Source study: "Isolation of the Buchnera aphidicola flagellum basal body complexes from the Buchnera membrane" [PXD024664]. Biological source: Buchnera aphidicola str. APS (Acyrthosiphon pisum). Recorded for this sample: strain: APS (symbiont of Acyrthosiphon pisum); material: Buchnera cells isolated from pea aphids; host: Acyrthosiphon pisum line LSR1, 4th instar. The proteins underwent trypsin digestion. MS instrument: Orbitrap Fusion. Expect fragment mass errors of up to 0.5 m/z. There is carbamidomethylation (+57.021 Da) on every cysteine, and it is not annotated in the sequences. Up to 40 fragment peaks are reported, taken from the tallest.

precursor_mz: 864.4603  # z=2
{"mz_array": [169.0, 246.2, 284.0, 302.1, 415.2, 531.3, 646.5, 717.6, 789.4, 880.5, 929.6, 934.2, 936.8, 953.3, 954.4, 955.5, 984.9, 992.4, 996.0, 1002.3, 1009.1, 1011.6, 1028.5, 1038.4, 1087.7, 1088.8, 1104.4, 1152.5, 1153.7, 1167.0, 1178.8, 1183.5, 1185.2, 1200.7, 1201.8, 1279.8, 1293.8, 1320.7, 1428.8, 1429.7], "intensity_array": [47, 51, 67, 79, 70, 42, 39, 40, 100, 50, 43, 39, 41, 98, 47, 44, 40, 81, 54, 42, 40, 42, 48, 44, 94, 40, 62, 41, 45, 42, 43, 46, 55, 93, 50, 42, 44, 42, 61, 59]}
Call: DSVLIIEQLADAVDAR, secure
Calculated mass: 1726.9101 Da; Explained intensity: 32%; Bond coverage: 8 of 15; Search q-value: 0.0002; Measured neutral mass: 1726.906 Da; Order taken from the database: D1-V3, E7-L9, A12-D14, A15-R16
Fragment matches: 246.2 y2; 302.1 b3; 415.2 b4; 531.3 y5; 646.5 y6; 717.6 y7; 880.5 b8-H2O; 1011.6 b9; 1087.7 y10; 1088.8 y10 13C; 1200.7 y11; 1201.8 y11 13C